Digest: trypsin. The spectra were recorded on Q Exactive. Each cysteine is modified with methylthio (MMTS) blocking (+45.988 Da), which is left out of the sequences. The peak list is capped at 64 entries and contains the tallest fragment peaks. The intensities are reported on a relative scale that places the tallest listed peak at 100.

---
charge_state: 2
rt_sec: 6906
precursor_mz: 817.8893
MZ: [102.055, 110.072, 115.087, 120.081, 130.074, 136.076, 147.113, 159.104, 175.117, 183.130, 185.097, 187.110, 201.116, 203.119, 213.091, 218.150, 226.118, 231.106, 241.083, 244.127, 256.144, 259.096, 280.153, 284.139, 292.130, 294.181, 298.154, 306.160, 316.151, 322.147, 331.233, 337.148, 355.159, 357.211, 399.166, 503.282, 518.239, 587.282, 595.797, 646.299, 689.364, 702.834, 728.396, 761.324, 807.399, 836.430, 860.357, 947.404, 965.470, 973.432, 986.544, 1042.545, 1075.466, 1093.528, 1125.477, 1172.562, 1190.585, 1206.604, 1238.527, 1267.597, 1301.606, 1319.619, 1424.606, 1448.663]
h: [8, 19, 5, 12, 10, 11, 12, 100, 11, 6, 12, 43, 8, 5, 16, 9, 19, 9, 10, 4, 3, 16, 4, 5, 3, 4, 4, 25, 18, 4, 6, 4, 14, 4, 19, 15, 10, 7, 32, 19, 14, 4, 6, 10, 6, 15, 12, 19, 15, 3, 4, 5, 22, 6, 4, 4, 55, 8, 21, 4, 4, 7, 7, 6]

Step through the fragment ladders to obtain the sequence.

The neutral mass calculated from the precursor m/z 817.8893 and charge 2+ is 1633.764 Da.

Stepping through the y ions from the C-terminus, beginning from water plus a proton (19.018):
y1 147.113: +128.095 = K
y2 218.150: +71.037 = A
y3 331.233: +113.083 = L/I
y5 503.282: +172.049 = possibly D + G (order not shown)
y6 689.364: +186.082 = W
y7 836.430: +147.066 = F
y8 965.470: +129.040 = E
y9 1093.528: +128.058 = Q
y10 1190.585: +97.057 = P
y11 1319.619: +129.034 = E
y12 1448.663: +129.044 = E
From the last y ion to the whole peptide (MH+): 186.11 = possibly S + V (order not shown)

b series | from N-terminus | start H+ (1.007):
b2 187.110: +186.103 = possibly S + V (order not shown)
b3 316.151: +129.041 = E

So far the sequence reads [186.103 Da]EEPQEFW[172.049 Da]LAK, with masses in place of the unread parts. I and L are not distinguished.

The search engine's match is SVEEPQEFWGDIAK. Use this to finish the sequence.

The gap of 186.103 is SV, calculated 186.100.
The gap of 172.049 is GD, calculated 172.048.
The peptide's calculated mass is 1633.762 Da.

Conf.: almost certain, 99%
Annotated peaks:
102.055	imm E
120.081	imm F
147.113	y1
187.110	b2
218.150	y2
316.151	b3
331.233	y3
337.148	internal-EPQ-H2O
355.159	internal-EPQ
503.282	y5
587.282	y10-NH3 2+
595.797	y10 2+
689.364	y6
836.430	y7
965.470	y8
1093.528	y9
1172.562	y10-H2O
1190.585	y10
1301.606	y11-H2O
1319.619	y11
1448.663	y12
Probable co-eluting peptide: DPWYQWDQPDMR, 2+, precursor 818.85. Ions: y1 175.117, y2 306.160, b3 399.166, y4 518.239, y5 646.299, y6 761.324, y7 947.404, y8 1075.466, y9 1238.527, y10 1424.606